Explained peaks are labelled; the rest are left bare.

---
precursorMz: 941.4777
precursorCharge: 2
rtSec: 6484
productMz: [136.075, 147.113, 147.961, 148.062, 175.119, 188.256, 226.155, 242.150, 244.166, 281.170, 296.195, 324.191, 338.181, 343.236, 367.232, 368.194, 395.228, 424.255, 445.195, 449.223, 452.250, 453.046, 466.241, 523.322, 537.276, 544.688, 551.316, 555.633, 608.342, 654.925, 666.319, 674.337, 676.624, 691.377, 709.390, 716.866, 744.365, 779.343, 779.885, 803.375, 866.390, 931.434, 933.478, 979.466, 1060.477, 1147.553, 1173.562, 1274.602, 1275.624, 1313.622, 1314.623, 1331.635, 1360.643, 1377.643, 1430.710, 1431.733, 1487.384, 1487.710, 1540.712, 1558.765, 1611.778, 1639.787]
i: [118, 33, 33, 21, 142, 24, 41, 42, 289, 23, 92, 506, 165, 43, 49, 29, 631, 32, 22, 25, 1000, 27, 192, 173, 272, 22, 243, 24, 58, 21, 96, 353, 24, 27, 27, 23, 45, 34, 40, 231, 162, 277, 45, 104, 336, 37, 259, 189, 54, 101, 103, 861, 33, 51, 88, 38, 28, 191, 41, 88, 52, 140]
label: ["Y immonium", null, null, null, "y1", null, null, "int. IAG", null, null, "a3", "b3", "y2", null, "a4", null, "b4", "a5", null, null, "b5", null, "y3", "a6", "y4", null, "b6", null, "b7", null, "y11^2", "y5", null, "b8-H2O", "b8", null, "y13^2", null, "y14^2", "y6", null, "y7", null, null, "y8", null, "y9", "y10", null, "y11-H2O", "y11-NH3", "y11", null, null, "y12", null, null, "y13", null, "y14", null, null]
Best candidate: (pyro)-QVIAGVGTLEQEHAQYR
P(correct): 99%
Mods: cyclisation to pyroglutamate on the N-terminus
Error: +1.5 ppm
Bonds covered: 14 of 16
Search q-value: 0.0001
Organism: Mus musculus
Observed mass: 1880.941 Da

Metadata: Sample source (organism): Mus musculus. Recorded for this sample: material: whole brain lysate immunoprecipitate; treatment: anti-Gαo IP, GTPγS; dose: 100 µM nucleotide; extract: gel plug in-gel tryptic digest. Digested with trypsin. Instrument used: Q Exactive Plus. Fragmentation used: HCD.